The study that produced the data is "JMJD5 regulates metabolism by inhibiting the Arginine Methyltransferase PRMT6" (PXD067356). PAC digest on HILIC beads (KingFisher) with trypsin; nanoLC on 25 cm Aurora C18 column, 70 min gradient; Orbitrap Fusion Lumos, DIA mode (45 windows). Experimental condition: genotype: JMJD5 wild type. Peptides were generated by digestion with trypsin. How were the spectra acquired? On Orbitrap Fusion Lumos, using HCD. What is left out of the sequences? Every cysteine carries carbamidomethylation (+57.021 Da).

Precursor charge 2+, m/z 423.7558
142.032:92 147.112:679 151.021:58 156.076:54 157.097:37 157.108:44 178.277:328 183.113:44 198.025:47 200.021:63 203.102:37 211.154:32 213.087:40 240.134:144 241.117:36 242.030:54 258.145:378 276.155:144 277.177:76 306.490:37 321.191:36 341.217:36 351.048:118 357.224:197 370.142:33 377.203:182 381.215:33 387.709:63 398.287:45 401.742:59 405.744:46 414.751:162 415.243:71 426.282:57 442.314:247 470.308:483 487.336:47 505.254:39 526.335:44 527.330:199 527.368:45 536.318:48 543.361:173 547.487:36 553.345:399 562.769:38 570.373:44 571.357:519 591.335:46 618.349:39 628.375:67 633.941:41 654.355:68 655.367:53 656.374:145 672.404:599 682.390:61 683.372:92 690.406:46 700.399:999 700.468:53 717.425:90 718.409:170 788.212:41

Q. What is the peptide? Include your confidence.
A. RVTITEK
Match probability: 99%
Could also be: none in contention

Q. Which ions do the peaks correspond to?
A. {"147.112": "y1+", "258.145": "y2-H2O+", "276.155": "y2+", "277.177": "b5-H2O++", "357.224": "b3+", "377.203": "y3+", "414.751": "p-H2O++", "415.243": "p-NH3++", "442.314": "a4+", "470.308": "b4+", "543.361": "a5+", "553.345": "b5-H2O+", "571.357": "b5+", "591.335": "y5+", "672.404": "a6+", "682.390": "b6-H2O+", "683.372": "b6-NH3+", "690.406": "y6+", "700.399": "b6+"}

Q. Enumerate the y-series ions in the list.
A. y1, y2, y3, y5 and y6.